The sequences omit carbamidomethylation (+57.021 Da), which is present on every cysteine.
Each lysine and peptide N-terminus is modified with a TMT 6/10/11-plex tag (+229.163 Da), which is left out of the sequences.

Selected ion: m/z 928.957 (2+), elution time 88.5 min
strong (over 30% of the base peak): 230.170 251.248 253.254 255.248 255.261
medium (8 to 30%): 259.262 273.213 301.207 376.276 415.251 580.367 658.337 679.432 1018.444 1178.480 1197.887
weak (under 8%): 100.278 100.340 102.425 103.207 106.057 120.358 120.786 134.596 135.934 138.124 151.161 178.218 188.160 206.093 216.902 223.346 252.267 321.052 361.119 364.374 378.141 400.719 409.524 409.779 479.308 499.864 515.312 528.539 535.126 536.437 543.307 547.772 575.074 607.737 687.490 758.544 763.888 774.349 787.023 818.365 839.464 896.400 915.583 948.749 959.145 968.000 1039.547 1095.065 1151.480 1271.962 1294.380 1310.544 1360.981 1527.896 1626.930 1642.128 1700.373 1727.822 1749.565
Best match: ANQDCAECVGFK 99%
Modifications: only the fixed ones; Molecular formula: C72[13C]8H127N19[15N]2O25S2; Matched intensity: 26%; Backbone bonds with an ion: 9 of 11; Order taken from the database: A6-E7, G10-F11
Peak annotations: 230.170 is whole tag; 658.337 is b4; 1018.444 is b7; 580.367 is y3; 1178.480 is b8; 415.251 is b2; 376.276 is y1; 301.207 is b1; 273.213 is a1; 679.432 is y4; 839.464 is y5; 515.312 is a3; 1039.547 is y7; 818.365 is b5; 543.307 is b3

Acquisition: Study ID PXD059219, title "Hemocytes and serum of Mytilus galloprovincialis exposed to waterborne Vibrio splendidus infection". The specimen is from Mytilus galloprovincialis. Experimental condition: run type: fraction series; material: hemocytes; tmt mix: 5 control and 5 Vibrio splendidus infected pools; fraction: high pH fraction 4. Protease for the digest: trypsin. Instrument: LTQ Orbitrap Elite.